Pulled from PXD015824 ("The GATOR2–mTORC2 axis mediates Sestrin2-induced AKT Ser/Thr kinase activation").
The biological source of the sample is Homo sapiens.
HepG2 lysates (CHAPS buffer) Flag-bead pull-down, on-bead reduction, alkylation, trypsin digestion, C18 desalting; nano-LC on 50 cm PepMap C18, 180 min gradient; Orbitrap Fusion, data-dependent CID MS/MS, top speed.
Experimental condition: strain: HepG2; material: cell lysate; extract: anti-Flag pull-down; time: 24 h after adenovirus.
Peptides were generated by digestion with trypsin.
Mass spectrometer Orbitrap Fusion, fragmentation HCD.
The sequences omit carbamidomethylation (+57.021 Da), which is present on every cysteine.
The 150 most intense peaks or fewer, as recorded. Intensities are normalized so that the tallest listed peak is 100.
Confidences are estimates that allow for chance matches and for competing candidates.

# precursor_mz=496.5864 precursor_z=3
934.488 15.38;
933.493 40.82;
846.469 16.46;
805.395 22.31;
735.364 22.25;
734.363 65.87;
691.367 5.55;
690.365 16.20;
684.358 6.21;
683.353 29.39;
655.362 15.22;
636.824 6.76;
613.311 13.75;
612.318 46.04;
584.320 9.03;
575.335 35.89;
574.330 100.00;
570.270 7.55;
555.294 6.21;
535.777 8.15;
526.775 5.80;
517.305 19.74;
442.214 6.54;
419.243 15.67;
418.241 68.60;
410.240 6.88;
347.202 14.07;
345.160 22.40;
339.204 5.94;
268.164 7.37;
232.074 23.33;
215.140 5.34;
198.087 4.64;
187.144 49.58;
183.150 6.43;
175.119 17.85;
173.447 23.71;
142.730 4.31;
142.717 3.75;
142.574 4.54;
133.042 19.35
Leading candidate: CALPLGAACGVATAR
Estimated confidence: confident, 99%
Monoisotopic mass: 1486.7385 Da
Mass error: -0.7 ppm
Explained intensity: 72%
Protein: Insulin-like growth factor-binding protein 1 (IGFBP1, P08833)
Residues: 63-77
Species: Homo sapiens
Measured neutral mass: 1486.737 Da
Cleavage: one end was not made by the enzyme
Stretches of unproven order: C1-A2, T13-A14
Peak assignments: 133.042 [a1], 175.119 [y1], 232.074 [b2], 268.164 [internal PLG], 339.204 [internal PLGA], 345.160 [b3], 347.202 [y3], 410.240 [internal PLGAA], 418.241 [y4], 419.243 [y4 iso1], 442.214 [b4], 517.305 [y5], 555.294 [b5], 570.270 [internal PLGAAC], 574.330 [y6], 575.335 [y6 iso1], 584.320 [a6], 612.318 [b6], 655.362 [y14-H2O++], 683.353 [b7], 684.358 [b7 iso1], 734.363 [y7], 735.364 [y7 iso1], 805.395 [y8]